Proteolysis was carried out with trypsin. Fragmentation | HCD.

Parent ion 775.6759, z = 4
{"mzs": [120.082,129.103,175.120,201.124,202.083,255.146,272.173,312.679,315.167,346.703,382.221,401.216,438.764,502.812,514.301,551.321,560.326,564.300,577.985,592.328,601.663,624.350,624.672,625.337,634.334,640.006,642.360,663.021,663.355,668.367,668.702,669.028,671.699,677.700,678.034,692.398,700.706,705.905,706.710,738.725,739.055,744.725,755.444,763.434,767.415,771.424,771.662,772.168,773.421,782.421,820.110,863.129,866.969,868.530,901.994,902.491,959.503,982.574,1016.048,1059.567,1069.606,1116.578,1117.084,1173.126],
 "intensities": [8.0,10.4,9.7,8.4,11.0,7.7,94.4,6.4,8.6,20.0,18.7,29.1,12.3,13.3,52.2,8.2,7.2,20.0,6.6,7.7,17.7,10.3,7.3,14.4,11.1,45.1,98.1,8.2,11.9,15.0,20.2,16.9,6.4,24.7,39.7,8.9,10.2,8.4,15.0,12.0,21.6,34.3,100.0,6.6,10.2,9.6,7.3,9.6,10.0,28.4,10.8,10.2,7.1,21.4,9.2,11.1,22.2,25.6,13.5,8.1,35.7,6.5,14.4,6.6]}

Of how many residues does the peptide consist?
Residue count: 27.

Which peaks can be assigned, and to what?
m/z 120.082: Imm-F
m/z 175.120: y1
m/z 201.124: internal IS
m/z 202.083: internal SN
m/z 272.173: y2
m/z 312.679: y5-18^2
m/z 315.167: internal ISN
m/z 346.703: b6^2
m/z 382.221: b7^2
m/z 401.216: y3
m/z 438.764: b8^2
m/z 502.812: b9^2
m/z 514.301: y4
m/z 551.321: b10-18^2
m/z 560.326: b10^2
m/z 564.300: b5
m/z 577.985: b15^3
m/z 601.663: b16^3
m/z 624.350: y5-18
m/z 625.337: y5-17
m/z 640.006: b17^3
m/z 642.360: y5
m/z 677.700: b18^3
m/z 678.034: b18^3+i
m/z 692.398: b6
m/z 705.905: b12^2
m/z 706.710: b19^3
m/z 744.725: b20^3
m/z 755.444: y6
m/z 763.434: b7
m/z 771.424: parent-17^4
m/z 782.421: b21^3
m/z 820.110: b22^3
m/z 868.530: y7
m/z 901.994: b16^2
m/z 902.491: b16^2+i
m/z 959.503: b17^2
m/z 982.574: y8
m/z 1016.048: b18^2
m/z 1059.567: b19^2
m/z 1069.606: y9
m/z 1116.578: b20^2
m/z 1117.084: b20^2+i
m/z 1173.126: b21^2

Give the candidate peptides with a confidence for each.
RAQAHKALKDYKSSFADISNLLQIEPR
Estimated probability: 0.99

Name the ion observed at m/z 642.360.
The peak at m/z 642.360 belongs to y5, i.e. the last 5 residues (QIEPR), charge 1+.

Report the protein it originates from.
Mitochondrial import receptor subunit TOM34 (TOMM34, Q15785), residues 267 to 293.